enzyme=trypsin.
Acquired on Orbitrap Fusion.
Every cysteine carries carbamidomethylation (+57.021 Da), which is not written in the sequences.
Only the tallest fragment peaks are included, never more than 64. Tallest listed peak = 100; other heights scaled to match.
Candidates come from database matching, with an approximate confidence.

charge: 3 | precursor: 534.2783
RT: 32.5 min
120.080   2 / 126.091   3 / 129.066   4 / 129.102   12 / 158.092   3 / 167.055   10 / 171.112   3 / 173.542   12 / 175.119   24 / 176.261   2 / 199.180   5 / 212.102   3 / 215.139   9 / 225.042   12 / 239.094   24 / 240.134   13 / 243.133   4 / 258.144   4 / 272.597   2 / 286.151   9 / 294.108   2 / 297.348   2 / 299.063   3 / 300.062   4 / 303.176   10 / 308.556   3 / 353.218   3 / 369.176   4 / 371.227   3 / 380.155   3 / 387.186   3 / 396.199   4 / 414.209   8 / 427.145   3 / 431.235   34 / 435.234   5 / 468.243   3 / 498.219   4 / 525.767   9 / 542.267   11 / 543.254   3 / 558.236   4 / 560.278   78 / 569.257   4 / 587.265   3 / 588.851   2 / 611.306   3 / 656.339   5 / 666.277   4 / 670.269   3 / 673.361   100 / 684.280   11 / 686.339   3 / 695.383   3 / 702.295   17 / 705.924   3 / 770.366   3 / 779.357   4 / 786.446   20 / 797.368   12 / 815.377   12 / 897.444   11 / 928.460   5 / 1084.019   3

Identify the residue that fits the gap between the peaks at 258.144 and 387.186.
Gap of 129.042 observed, consistent with residue mass 129.043 for glutamate (E).

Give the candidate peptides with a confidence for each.
EKEEADLLLEQQR (prob. 0.99)

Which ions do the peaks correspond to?
175.119: y1
303.176: y2
431.235: y3
560.278: y4
673.361: y5
786.446: y6
258.144: b2
387.186: b3
587.265: b5
702.295: b6
815.377: b7
928.460: b8
158.092: y1-NH3
286.151: y2-NH3
414.209: y3-NH3
542.267: y4-H2O
543.254: y4-NH3
656.339: y5-NH3
240.134: b2-H2O
369.176: b3-H2O
498.219: b4-H2O
569.257: b5-H2O
684.280: b6-H2O
797.368: b7-H2O
215.139: internal LE-CO
243.133: internal LE